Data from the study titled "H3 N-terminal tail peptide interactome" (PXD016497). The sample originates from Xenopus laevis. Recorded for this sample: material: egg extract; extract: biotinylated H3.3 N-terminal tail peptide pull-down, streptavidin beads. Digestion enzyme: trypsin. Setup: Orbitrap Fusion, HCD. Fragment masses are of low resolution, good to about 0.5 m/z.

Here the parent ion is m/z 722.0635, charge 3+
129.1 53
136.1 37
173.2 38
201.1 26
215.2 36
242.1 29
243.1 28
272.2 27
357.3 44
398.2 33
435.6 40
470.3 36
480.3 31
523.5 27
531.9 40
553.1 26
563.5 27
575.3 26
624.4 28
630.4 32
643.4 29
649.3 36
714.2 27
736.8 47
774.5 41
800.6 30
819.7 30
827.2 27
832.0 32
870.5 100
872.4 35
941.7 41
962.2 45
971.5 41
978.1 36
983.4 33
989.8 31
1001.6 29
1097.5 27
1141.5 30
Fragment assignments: y3^2 201.1 | y7 870.5 | y8 971.5 | y10 1141.5 | y14^2 714.2 | y19^2 989.8 | b12-18^2 531.9 | b6 or y5-18 624.4
Call: ANHLGMIAGGTGITPMLQLIR, 90%
Mods: none
Theoretical neutral mass: 2163.1656 Da
Error: +1.4 ppm
Backbone bonds with an ion: 6 of 20
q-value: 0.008
From protein: NADH-cytochrome b5 reductase (cyb5r3.L, Q7ZX29)
Position in protein: 172-192
Species: Xenopus laevis
Residues the ladder does not order: A1-N2, H3-I7, A8-T11, G12-I13, P15-Q18, L19-R21